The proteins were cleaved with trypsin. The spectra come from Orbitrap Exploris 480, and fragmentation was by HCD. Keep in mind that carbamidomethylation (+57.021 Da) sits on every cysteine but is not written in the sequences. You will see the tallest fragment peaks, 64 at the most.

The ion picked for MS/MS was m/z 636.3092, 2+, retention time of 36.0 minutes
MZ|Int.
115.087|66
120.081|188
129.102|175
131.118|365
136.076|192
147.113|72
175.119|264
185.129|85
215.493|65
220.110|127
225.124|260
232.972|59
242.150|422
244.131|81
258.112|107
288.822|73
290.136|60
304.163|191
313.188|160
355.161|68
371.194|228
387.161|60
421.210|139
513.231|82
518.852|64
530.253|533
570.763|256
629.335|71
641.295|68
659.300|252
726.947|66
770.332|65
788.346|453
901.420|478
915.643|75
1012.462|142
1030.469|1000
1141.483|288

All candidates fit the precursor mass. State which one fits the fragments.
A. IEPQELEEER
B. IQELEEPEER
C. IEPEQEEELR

Option B.

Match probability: 99%
Peak labels: 175.119 -> y(1) +R, 304.163 -> y(2) +E, 530.253 -> y(4) +PE, 659.300 -> y(5) +E, 788.346 -> y(6) +E, 901.420 -> y(7) +L, 1030.469 -> y(8) +E, 242.150 -> b(2) +IQ, 371.194 -> b(3) +E, 513.231 -> y(4)-17, 641.295 -> y(5)-18, 770.332 -> y(6)-18, 1012.462 -> y(8)-18, 1141.483 -> y(9)-17, 570.763 -> y(9)-18^2+, 225.124 -> b(2)-17